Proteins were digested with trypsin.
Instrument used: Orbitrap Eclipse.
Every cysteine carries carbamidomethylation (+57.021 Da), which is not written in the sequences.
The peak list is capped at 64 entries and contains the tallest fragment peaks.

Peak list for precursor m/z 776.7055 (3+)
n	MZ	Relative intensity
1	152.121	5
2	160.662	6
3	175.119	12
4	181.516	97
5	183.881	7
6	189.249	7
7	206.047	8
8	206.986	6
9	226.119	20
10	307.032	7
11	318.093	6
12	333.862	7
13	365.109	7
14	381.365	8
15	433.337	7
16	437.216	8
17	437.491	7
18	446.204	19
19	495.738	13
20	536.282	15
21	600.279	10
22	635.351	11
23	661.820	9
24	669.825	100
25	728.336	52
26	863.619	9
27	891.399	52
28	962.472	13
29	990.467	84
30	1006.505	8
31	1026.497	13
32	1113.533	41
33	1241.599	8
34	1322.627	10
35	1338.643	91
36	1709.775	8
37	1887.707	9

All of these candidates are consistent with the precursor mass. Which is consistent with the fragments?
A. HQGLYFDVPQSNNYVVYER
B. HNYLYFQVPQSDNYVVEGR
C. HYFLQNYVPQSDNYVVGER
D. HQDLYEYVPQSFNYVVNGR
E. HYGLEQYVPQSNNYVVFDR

E, HYGLEQYVPQSNNYVVFDR. b and y ions matched to peaks: 1 for A, 1 for B, 1 for C, 1 for D and 15 for E.

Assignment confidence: 0.99
Peak labels: [(175.119, "y1+"), (437.216, "y3+"), (536.282, "y4+"), (635.351, "y5+"), (1026.497, "y8+"), (1113.533, "y9+"), (1241.599, "y10+"), (1338.643, "y11+"), (669.825, "y11++"), (600.279, "b5+"), (728.336, "b6+"), (891.399, "b7+"), (446.204, "b7++"), (990.467, "b8+"), (495.738, "b8++"), (962.472, "a8+"), (226.119, "int(PQ)")]